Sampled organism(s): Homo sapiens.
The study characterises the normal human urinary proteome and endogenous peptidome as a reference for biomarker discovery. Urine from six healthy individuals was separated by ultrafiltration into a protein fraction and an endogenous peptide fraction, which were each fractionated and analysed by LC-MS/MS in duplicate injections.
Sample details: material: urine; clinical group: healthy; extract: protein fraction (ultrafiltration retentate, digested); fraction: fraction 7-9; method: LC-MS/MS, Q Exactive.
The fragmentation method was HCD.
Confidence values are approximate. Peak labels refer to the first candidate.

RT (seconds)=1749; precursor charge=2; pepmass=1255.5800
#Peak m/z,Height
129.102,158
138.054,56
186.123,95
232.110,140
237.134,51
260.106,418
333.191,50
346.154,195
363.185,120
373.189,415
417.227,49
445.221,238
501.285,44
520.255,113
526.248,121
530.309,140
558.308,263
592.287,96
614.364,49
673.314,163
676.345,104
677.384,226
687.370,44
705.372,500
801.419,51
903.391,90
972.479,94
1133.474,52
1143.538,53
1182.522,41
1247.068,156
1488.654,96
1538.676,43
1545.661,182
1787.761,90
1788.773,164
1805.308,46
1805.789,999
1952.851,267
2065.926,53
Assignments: 129.102 (y1-H2O), 186.123 (b2), 232.110 (internal C[Carbamidomethyl]V-CO), 260.106 (internal C[Carbamidomethyl]V), 346.154 (b3), 363.185 (y3), 373.189 (internal C[Carbamidomethyl]VL), 417.227 (a4), 445.221 (b4), 501.285 (internal KC[Carbamidomethyl]VL), 520.255 (internal C[Carbamidomethyl]VLF), 526.248 (y4), 530.309 (a5), 558.308 (b5), 673.314 (y5), 687.370 (b6-H2O), 705.372 (b6), 801.419 (y6), 903.391 (y16 2+), 972.479 (y8), 1143.538 (y10), 1182.522 (b21 2+), 1247.068 (precursor-NH3 2+), 1488.654 (y13), 1538.676 (b14), 1545.661 (y14), 1787.761 (y16-H2O), 1788.773 (y16-NH3), 1805.789 (y16), 1952.851 (y17), 2065.926 (y18)
Suggested sequence: GKC[Carbamidomethyl]VLFPYGGC[Carbamidomethyl]QGNGNKFYSEK (confident, 99%)
Mods: carbamidomethylation on C3 and carbamidomethylation on C11 | Chemical formula: C111H164N30O33S2 | Calculated mass: 2509.1519 Da | Precursor error: -2.5 ppm | Explained intensity: 88% | Bond coverage: 14 of 21 | From protein: Protein AMBP (AMBP, P02760) | Protein's organism: Homo sapiens | Observed mass: 2509.145 Da